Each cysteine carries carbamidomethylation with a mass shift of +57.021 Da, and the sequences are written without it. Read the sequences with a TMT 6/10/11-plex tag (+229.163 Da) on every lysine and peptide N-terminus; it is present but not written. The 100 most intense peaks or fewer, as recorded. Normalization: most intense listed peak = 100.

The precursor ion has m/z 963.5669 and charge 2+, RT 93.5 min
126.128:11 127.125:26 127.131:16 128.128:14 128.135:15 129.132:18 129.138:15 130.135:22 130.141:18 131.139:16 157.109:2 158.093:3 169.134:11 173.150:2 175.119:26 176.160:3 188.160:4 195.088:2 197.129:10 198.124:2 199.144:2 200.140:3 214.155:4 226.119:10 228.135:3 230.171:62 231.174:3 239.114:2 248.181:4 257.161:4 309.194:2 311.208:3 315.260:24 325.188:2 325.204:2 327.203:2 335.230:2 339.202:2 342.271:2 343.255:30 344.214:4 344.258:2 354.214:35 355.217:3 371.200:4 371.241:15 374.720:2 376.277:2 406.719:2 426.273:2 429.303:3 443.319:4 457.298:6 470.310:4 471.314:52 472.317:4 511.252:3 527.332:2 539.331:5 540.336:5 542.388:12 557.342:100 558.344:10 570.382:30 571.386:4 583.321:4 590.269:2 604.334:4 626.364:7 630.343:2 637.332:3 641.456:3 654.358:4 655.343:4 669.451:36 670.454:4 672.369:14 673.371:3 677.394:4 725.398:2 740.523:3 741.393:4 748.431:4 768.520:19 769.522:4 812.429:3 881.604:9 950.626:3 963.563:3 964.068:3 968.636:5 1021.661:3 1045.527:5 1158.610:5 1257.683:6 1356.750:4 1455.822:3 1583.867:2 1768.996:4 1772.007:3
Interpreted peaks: reporter = 126.128; reporter = 127.125; reporter = 127.131; reporter = 128.128; reporter = 128.135; reporter = 129.132; reporter = 129.138; reporter = 130.135; reporter = 130.141; reporter = 131.139; y1-H2O = 157.109; y1-NH3 = 158.093; VP-CO internal = 169.134; y1 = 175.119; VP internal = 197.129; VV internal = 199.144; QV-CO internal = 200.140; QV internal = 228.135; tag ion = 230.171; tag ion iso1 = 231.174; y2-NH3 = 257.161; a1 = 315.260; QVV internal = 327.203; b1 = 343.255; b1 iso1 = 344.258; y3-NH3 = 354.214; y3-NH3 iso1 = 355.217; y3 = 371.241; QVVV internal = 426.273; a2 = 443.319; y4 = 470.310; b2 = 471.314; b2 iso1 = 472.317; y5-H2O = 539.331; a3 = 542.388; y5 = 557.342; y5 iso1 = 558.344; b3 = 570.382; b3 iso1 = 571.386; a4 = 641.456; y6-H2O = 654.358; y6-NH3 = 655.343; b4 = 669.451; b4 iso1 = 670.454; y6 = 672.369; y6 iso1 = 673.371; y7-H2O = 725.398; a5 = 740.523; b5 = 768.520; b5 iso1 = 769.522; b6 = 881.604; b7-H2O = 950.626; precursor^2 = 963.563; precursor^2 iso1 = 964.068; b7 = 968.636; b8-H2O = 1021.661; y11 = 1045.527; y12 = 1158.610; y13 = 1257.683; y14 = 1356.750; y15 = 1455.822; y16 = 1583.867
Leading candidate: IQVVVLSASGAN(+0.98)SVPVR, 0.99
Mods: deamidation on N12 | Precursor mass error: +2.3 ppm | Source protein: Basement membrane-specific heparan sulfate proteoglycan core protein (Hspg2, E9PZ16) | Location: 2037-2053 | Protein's organism: Mus musculus | Neutral mass: 1925.119 Da | Order taken from the database: A8-A11, P15-V16

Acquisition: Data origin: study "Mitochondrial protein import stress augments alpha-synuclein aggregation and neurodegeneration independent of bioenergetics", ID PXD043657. In terms of species, the sample is from Mus musculus. Sample conditions: material: spinal cord, Triton X-100 insoluble fraction; extract: 0.5% Triton X-100 insoluble fraction. Proteins were subjected to digestion with trypsin. Spectrometer: Orbitrap Fusion Lumos.